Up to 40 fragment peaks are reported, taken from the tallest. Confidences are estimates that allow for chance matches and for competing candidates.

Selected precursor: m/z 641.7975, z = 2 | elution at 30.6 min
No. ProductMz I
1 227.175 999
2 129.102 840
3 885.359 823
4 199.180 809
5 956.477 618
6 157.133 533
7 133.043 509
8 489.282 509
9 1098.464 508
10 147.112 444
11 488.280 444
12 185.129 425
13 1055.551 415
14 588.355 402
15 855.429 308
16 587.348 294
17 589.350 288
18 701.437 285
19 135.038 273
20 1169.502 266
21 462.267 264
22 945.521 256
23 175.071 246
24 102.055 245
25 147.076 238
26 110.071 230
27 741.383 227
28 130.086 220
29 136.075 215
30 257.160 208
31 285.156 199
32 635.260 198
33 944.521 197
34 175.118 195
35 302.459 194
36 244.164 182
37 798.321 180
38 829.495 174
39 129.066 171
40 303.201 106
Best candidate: IAGGVSYC[+57.0215]AC[+57.0215]PK 99%
Modifications: carbamidomethylation on C8 and carbamidomethylation on C10 | Intensity explained: 39% | Bond coverage: 7 of 11 | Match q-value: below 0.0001 | Taxon: Nasonia vitripennis | Precursor neutral mass: 1281.580 Da | Stretches of unproven order: G3-V5, C8-C10
Matched peaks:
y1-H2O 129.102
y1-NH3 130.086
C(cam) immonium 133.043
Y immonium 136.075
y1 147.112
a2 157.133
b2 185.129
y2 244.164
int. AGGV 285.156
y5 635.260
y6 798.321
y7 885.359
y10 1098.464
y11 1169.502

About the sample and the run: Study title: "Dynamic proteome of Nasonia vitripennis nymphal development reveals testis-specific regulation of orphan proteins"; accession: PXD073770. Taxon: Nasonia vitripennis. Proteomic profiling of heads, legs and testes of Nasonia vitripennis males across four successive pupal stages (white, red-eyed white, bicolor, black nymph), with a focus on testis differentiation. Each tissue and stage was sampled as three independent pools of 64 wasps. Digestion was done with trypsin. MS used: Q Exactive HF.